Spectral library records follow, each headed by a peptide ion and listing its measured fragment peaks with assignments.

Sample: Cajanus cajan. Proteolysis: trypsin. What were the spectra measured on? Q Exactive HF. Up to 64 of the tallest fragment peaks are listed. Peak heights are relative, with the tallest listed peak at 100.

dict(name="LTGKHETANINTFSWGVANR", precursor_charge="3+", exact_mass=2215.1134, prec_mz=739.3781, peaks=[
    (130.065,3),
    (132.081,4),
    (142.123,5),
    (158.092,4,"y(1)-NH3"),
    (159.091,11,"immonium W"),
    (175.119,11,"y(1)"),
    (186.087,5,"AN internal"),
    (186.124,5,"GK internal"),
    (187.144,8,"a(2)"),
    (188.103,3,"NT-CO internal"),
    (198.087,4,"NT-H2O internal"),
    (200.139,7,"NI-CO internal"),
    (215.139,7,"b(2)"),
    (216.098,6,"NT internal"),
    (221.128,7),
    (222.738,12),
    (228.134,7,"NI internal"),
    (231.124,5),
    (246.124,4,"SW-CO internal"),
    (267.108,4,"HE internal"),
    (272.134,5,"y(2)-NH3"),
    (274.119,4,"SW internal"),
    (289.161,4,"y(2)"),
    (318.145,3),
    (331.140,4,"SWG internal"),
    (343.173,11,"y(3)-NH3"),
    (360.198,17,"y(3)"),
    (454.235,4),
    (459.267,10,"y(4)"),
    (467.740,3,"b(9)-H2O 2+"),
    (468.232,5,"b(9)-NH3 2+"),
    (476.746,10,"b(9) 2+"),
    (499.262,4,"y(5)-NH3"),
    (510.777,4),
    (516.288,67,"y(5)"),
    (519.300,10,"b(5)-H2O"),
    (533.287,6,"b(10) 2+"),
    (553.235,5),
    (590.312,5,"b(11) 2+"),
    (623.318,3),
    (624.311,4,"y(11)-NH3 2+"),
    (631.830,5,"b(12)-H2O 2+"),
    (666.365,6),
    (685.344,4,"y(6)-NH3"),
    (702.368,52,"y(6)"),
    (725.358,3,"y(13) 2+"),
    (767.405,4,"b(7)"),
    (771.389,4,"y(7)-H2O"),
    (772.374,4,"y(7)-NH3"),
    (789.399,100,"y(7)"),
    (820.428,4,"b(8)-H2O"),
    (838.444,8,"b(8)"),
    (851.439,4),
    (934.473,5,"b(9)-H2O"),
    (935.459,8,"b(9)-NH3"),
    (936.467,48,"y(8)"),
    (952.484,23,"b(9)"),
    (1037.513,33,"y(9)"),
    (1048.538,4,"b(10)-NH3"),
    (1065.567,10,"b(10)"),
    (1133.549,6,"y(10)-H2O"),
    (1134.536,11,"y(10)-NH3"),
    (1151.558,30,"y(10)"),
    (1179.606,4,"b(11)")
])
Certainty: confident, 99%

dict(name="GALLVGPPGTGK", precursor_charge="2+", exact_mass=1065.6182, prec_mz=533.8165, peaks=[
    (130.086,8,"y(1)-NH3"),
    (136.076,21),
    (147.113,11,"y(1)"),
    (155.081,8,"GP internal"),
    (157.097,4,"VG internal"),
    (158.092,5),
    (171.113,3),
    (173.129,4),
    (175.119,27),
    (183.113,4),
    (185.165,7),
    (191.118,4),
    (195.087,3),
    (197.129,18),
    (198.087,17),
    (199.180,4,"LL-CO internal"),
    (201.123,3),
    (203.067,3),
    (204.134,3,"y(2)"),
    (205.097,4),
    (214.154,4,"a(3)"),
    (215.140,3),
    (227.176,3,"LL internal"),
    (228.134,10),
    (234.124,4),
    (240.134,3),
    (242.150,73,"b(3)"),
    (246.181,3),
    (252.134,9,"GPP internal"),
    (254.149,3,"VGP internal"),
    (271.177,3),
    (288.202,3),
    (296.197,4),
    (299.171,3),
    (302.551,6),
    (305.182,4,"y(3)"),
    (310.212,3),
    (313.224,3),
    (327.238,11,"a(4)"),
    (346.181,5),
    (353.218,4),
    (355.232,15,"b(4)"),
    (392.192,4),
    (410.203,10,"PPGTG internal"),
    (423.232,3),
    (426.307,3),
    (428.214,9),
    (441.245,5,"y(5)-H2O"),
    (459.257,30,"y(5)"),
    (467.223,4),
    (516.256,9),
    (538.299,16,"y(6)-H2O"),
    (546.300,26),
    (556.309,73,"y(6)"),
    (595.321,16,"y(7)-H2O"),
    (613.330,100,"y(7)"),
    (646.367,4),
    (702.389,21),
    (703.392,41),
    (712.398,54,"y(8)"),
    (751.355,3),
    (825.482,13,"y(9)"),
    (850.458,16),
    (941.376,3)
])
Certainty: confident, 99%

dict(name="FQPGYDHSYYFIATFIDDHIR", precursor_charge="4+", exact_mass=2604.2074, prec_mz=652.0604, peaks=[
    (131.049,5),
    (136.076,46,"immonium Y"),
    (165.102,100),
    (175.119,24,"y(1)"),
    (186.092,14),
    (204.136,4),
    (221.128,20,"TF-CO internal"),
    (223.107,5),
    (233.165,24,"FI-CO internal"),
    (242.081,26),
    (249.124,4,"TF internal"),
    (253.092,6,"DH internal"),
    (259.108,28,"b(2)-NH3"),
    (261.159,6,"FI internal"),
    (276.134,46,"b(2)"),
    (283.144,6),
    (288.202,7,"y(2)"),
    (302.150,6),
    (302.581,8),
    (309.525,4),
    (368.119,4,"DDH internal"),
    (384.704,5,"y(6) 2+"),
    (396.669,5),
    (401.660,5),
    (425.262,74,"y(3)"),
    (433.173,8,"PGYD internal"),
    (458.237,7,"y(7) 2+"),
    (478.201,21),
    (490.751,4),
    (492.198,19),
    (540.288,52,"y(4)"),
    (542.237,4),
    (551.735,29),
    (565.734,25),
    (570.230,13,"PGYDH internal"),
    (604.368,6),
    (639.253,6),
    (655.316,79,"y(5)"),
    (657.263,8,"PGYDHS internal"),
    (657.795,5),
    (768.400,84,"y(6)"),
    (777.668,6),
    (800.352,6),
    (802.318,7),
    (820.322,23),
    (858.472,4),
    (886.339,5),
    (915.471,61,"y(7)"),
    (955.394,8),
    (965.375,5),
    (972.493,4),
    (983.389,53),
    (998.504,6,"y(8)-H2O"),
    (1016.517,59,"y(8)"),
    (1033.408,6),
    (1069.538,13,"y(9)-H2O"),
    (1087.555,74,"y(9)"),
    (1102.459,17),
    (1112.448,6),
    (1130.458,63),
    (1200.636,19,"y(10)"),
    (1243.539,18)
])
Certainty: confident, 99%